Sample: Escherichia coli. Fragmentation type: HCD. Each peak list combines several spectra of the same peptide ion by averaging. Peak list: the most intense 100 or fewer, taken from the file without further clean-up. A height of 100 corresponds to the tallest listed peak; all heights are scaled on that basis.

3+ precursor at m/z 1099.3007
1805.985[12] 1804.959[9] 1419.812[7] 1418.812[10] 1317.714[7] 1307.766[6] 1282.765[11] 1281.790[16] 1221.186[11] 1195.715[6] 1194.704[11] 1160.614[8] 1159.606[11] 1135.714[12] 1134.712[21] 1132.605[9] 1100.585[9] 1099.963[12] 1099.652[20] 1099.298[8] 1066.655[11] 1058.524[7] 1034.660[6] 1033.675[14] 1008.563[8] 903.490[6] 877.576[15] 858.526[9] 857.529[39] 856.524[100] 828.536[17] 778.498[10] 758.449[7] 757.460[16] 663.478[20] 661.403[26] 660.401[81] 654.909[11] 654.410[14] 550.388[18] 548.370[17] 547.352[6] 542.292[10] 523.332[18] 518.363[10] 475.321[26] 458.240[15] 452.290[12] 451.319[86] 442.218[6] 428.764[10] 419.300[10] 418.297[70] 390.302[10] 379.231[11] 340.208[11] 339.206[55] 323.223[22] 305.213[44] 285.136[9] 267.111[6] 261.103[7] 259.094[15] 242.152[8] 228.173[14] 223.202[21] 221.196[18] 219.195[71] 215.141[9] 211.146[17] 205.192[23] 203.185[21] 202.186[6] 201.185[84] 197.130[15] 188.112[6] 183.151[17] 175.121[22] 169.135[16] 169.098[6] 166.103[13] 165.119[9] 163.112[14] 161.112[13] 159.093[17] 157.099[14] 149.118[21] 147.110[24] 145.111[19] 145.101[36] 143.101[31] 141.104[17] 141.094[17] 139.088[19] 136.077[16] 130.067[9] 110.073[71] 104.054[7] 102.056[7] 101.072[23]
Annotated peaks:
y1 451.319
y2 550.388
y3 663.478
y4 778.498
y5 877.576
y7 1033.675
y8 1134.712
y9 1281.790
y10 1418.812
y14 1804.959
b1 418.297
b2 475.321
b4 660.401
b5 757.460
b6 856.524
b8 1066.655
b9 1194.704
b10 1307.766
a1 390.302
a3 518.363
a6 828.536
parent³⁺ 1099.298
internal-AIG 242.152
internal-PLQ 339.206
internal-PLQL 452.290
internal-PLQLA 523.332
imm Q 101.072
imm E 102.056
imm H 110.073
cleaved tag 305.213
internal-PLQ iso1 340.208
b1 iso1 419.300
b4 iso1 661.403
b6 iso1 857.529
b6 iso2 858.526
y8 iso1 1135.714
b9 iso1 1195.715
y10 iso1 1419.812
y14 iso1 1805.985
Best match: [iTRAQ8plex]-LGANPVPLQLAIGAEEHFTGVVDLVK[iTRAQ8plex] (confidence 99%)
Chemical formula: C137[13C]14H247N37[15N]2O42
Calculated monoisotopic mass: 3294.8801 Da
Backbone bonds with an ion: 18 of 25
Organism: Escherichia coli
Stretches of unproven order: A3-N4, P7-L8, A11-I12, G13-E16, G20-V21